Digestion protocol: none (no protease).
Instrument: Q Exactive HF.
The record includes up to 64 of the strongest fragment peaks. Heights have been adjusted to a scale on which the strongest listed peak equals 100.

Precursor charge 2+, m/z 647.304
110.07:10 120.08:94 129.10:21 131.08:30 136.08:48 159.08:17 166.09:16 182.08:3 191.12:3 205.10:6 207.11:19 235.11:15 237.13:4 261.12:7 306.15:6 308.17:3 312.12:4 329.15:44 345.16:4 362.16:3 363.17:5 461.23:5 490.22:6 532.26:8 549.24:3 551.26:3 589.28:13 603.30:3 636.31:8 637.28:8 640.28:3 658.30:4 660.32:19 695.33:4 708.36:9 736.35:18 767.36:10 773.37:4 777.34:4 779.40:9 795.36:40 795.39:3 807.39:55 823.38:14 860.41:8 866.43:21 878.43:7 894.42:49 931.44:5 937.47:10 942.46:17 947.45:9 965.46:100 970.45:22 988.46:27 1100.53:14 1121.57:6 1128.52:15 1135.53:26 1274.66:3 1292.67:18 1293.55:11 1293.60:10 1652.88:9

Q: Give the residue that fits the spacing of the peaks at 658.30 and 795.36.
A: The peaks are 137.06 apart, matching histidine (H) with residue mass 137.06.

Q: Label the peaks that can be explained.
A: [(166.09, "y1+ +F"), (329.15, "y2+ +Y"), (636.31, "y5+ +HVA"), (773.37, "y6+ +H"), (860.41, "y7+ +S"), (931.44, "y8+ +A"), (988.46, "y9+ +G"), (1135.53, "y10+ +F"), (159.08, "b2+ +SA"), (306.15, "b3+ +F"), (363.17, "b4+ +G"), (658.30, "b7+ +ASH"), (795.36, "b8+ +H"), (894.42, "b9+ +V"), (965.46, "b10+ +A"), (1128.52, "b11+ +Y"), (970.45, "y9-H2O+"), (345.16, "b4-H2O+"), (640.28, "b7-H2O+"), (777.34, "b8-H2O+"), (947.45, "b10-H2O+"), (131.08, "a2+"), (767.36, "a8+"), (866.43, "a9+"), (937.47, "a10+"), (1100.53, "a11+"), (1293.60, "p+"), (205.10, "FG internal"), (207.11, "AY-CO internal"), (235.11, "AY internal"), (237.13, "HV internal"), (308.17, "HVA internal"), (362.16, "SHH internal"), (461.23, "SHHV internal"), (110.07, "imm H"), (120.08, "imm F"), (136.08, "imm Y")]

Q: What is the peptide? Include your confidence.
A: SAFGASHHVAYF - 0.99